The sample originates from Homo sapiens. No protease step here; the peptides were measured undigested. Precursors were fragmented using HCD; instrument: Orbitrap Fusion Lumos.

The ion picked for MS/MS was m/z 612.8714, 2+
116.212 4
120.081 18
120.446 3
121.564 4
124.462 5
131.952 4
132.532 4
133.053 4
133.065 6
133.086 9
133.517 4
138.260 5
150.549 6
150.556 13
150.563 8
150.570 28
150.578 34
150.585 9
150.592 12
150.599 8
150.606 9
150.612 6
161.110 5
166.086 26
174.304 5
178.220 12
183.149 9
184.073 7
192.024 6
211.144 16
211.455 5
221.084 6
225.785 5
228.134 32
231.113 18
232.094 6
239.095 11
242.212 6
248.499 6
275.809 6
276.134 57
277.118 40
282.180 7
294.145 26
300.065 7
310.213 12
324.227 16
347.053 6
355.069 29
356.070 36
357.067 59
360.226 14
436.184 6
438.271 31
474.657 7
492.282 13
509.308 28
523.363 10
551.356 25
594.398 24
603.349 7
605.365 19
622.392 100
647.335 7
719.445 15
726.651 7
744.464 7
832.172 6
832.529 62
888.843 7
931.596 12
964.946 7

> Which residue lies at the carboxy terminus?
F, that is, phenylalanine.

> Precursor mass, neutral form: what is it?
1223.728 Da; that is (m/z − 1.00728) times 2.

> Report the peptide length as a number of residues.
Length: 11 residues.

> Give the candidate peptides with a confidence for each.
APILNIPIVQF
How sure: 99%

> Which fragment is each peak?
y1+ at 166.086, y2+ at 294.145, y5+ at 603.349, b3+ at 282.180, b5+ at 509.308, b6+ at 622.392, b7+ at 719.445, b8+ at 832.529, b9+ at 931.596, y2-H2O+ at 276.134, y2-NH3+ at 277.118, b5-NH3+ at 492.282, b6-NH3+ at 605.365, a6+ at 594.398, internal PIV at 310.213, internal PIL at 324.227, internal PILN at 438.271, internal PILNI at 551.356, Imm-F at 120.081

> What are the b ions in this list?
b3, b5, b6, b7, b8 and b9.

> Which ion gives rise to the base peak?
The peak at m/z 622.392 belongs to b6+, i.e. the first 6 residues (APILNI), charge 1+.

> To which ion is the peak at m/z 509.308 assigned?
Assignment for m/z 509.308: b5+, i.e. the first 5 residues (APILN), charge 1+.

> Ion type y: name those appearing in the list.
y1, y2 and y5.